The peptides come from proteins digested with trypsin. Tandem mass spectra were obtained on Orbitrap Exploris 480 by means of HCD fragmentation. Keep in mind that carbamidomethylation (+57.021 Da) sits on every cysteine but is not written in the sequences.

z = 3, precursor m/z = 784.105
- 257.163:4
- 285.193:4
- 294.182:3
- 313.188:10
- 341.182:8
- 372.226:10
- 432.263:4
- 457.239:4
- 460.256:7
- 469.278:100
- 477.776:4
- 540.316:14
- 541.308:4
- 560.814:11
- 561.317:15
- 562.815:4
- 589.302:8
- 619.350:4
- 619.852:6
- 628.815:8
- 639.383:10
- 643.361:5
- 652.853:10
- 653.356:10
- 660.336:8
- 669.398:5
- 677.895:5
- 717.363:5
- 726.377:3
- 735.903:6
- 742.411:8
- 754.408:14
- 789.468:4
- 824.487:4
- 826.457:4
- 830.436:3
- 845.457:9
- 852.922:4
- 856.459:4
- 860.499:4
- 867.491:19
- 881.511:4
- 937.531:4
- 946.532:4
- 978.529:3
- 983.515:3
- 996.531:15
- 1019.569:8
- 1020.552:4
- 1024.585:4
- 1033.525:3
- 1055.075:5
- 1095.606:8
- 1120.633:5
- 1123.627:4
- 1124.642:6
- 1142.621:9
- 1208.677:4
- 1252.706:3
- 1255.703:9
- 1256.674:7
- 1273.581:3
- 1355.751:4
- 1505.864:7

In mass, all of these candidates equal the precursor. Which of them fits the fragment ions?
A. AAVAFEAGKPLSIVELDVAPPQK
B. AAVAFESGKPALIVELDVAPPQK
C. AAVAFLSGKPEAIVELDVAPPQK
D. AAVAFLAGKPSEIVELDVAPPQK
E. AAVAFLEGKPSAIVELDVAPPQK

Candidate A: AAVAFEAGKPLSIVELDVAPPQK.

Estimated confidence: firm
What each peak is:
257.163: y2-H2O
285.193: a4
313.188: b4
372.226: y3
432.263: a5
460.256: b5
469.278: y4
540.316: y5
562.815: b12-H2O²⁺
589.302: b6
619.350: b13-H2O²⁺
619.852: b13-NH3²⁺
639.383: y6
660.336: b7
677.895: b14²⁺
717.363: b8
742.411: b15²⁺
754.408: y7
845.457: b9
856.459: b17²⁺
867.491: y8
881.511: y17²⁺
937.531: y18-NH3²⁺
978.529: y9-H2O
996.531: y9
1019.569: y19²⁺
1055.075: y20²⁺
1095.606: y10
1142.621: b12
1208.677: y11
1255.703: b13
1505.864: y14